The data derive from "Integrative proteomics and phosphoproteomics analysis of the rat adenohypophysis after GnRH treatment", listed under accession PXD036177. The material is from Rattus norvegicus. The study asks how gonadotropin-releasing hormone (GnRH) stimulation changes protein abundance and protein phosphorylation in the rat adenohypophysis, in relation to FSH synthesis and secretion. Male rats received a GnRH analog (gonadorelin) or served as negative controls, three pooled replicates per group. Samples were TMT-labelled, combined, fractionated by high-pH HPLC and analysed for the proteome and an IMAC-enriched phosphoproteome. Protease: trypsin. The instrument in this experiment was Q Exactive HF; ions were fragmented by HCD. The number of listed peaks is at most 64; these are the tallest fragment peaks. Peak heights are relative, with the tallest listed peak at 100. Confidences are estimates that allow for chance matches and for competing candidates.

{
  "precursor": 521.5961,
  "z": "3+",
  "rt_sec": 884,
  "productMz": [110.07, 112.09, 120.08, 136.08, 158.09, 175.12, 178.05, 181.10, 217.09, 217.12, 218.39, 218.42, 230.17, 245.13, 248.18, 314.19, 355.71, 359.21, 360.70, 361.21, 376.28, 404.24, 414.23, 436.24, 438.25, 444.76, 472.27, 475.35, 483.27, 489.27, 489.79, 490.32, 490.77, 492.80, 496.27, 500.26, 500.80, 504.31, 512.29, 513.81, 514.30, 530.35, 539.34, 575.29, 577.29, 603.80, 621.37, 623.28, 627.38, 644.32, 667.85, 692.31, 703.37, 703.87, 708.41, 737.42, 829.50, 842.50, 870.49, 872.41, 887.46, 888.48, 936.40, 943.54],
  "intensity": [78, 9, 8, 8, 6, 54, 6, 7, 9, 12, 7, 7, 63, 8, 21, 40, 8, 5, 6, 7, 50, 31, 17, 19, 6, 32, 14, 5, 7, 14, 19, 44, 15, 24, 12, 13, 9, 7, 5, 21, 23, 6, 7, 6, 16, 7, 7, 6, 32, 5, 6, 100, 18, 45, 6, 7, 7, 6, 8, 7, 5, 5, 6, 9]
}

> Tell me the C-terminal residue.
The residue is lysine (K).

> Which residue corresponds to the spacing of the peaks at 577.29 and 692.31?
The spacing of 115.02 matches aspartate (D), whose residue mass is 115.03.

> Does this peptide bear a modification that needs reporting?
Yes; a TMT 6/10/11-plex tag on the N-terminus, oxidation on M6 and a TMT 6/10/11-plex tag on K9.

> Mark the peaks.
y1 376.28 | y2 490.32 | y3 627.38 | y3^2 314.19 | y5^2 436.24 | b1 361.21 | b3 577.29 | b4 692.31 | b6 936.40 | y5-CH4SO^2 404.24 | imm(H) 110.07 | cleaved tag 230.17

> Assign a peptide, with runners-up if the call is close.
(+229.16)-MTDDPM(+15.99)HNK(+229.16)
How sure: 0.99

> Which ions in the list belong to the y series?
y1, y2, y3 and y5.

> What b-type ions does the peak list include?
b1, b3, b4 and b6.

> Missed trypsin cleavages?
None.

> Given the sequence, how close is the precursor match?
Against the calculated m/z of 521.5951, the error is +1.9 ppm.